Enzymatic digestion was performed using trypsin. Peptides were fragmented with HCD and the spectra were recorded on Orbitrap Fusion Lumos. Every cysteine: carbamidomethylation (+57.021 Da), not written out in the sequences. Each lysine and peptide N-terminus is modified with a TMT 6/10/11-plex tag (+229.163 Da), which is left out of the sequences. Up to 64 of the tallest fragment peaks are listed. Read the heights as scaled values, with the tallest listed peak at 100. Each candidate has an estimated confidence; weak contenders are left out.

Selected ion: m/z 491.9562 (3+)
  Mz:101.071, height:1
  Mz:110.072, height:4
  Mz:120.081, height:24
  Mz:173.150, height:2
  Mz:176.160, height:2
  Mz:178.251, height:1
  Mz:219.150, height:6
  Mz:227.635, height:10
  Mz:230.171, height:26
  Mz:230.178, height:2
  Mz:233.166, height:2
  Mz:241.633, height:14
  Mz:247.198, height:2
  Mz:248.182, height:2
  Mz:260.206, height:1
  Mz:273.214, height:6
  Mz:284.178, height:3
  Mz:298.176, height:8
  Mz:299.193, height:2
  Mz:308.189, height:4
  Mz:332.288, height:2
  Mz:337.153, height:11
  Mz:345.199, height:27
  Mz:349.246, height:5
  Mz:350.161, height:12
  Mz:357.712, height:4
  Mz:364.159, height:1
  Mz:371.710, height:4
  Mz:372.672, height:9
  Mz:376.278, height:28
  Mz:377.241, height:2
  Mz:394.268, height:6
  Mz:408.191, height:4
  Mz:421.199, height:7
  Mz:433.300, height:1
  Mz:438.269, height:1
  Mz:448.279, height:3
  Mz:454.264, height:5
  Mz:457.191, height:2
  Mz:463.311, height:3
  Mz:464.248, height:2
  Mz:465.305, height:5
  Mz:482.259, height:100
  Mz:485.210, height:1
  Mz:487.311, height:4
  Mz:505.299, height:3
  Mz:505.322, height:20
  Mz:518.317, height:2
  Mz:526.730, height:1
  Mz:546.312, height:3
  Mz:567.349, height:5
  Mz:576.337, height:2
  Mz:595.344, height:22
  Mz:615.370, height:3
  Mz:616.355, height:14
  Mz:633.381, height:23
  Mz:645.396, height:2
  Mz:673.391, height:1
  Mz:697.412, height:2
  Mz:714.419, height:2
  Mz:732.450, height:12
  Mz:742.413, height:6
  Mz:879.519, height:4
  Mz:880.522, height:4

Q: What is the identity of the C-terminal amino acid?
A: K (lysine).

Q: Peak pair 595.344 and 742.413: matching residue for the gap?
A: Spacing 147.069 -> phenylalanine (F), residue mass 147.068.

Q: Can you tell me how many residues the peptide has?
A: A total of 8 residues.

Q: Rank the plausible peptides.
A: N(+0.98)HIFVQEK
Probability correct: 99%

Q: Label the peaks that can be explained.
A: 482.259 (b2), 376.278 (y1), 345.199 (b1), 230.171 (whole tag), 120.081 (imm F), 633.381 (y3), 595.344 (b3), 505.322 (y2), 241.633 (b2++), 616.355 (y3-NH3), 732.450 (y4), 298.176 (b3++), 742.413 (b4), 567.349 (a3), 454.264 (a2), 308.189 (y3-H2O++), 880.522 (y5 isotope), 879.519 (y5), 487.311 (y2-H2O), 110.072 (imm H), 371.710 (b4++), 615.370 (y3-H2O), 464.248 (b2-H2O), 714.419 (a4), 101.071 (imm Q)

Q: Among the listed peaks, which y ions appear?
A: y1, y2, y3, y4 and y5.

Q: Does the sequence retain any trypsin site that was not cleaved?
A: None.

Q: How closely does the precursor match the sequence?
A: We calculate m/z 491.9537, so the error is +5.1 ppm.

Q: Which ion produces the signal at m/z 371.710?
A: It is b4++ at m/z 371.710: the first 4 residues (NHIF), charge 2+.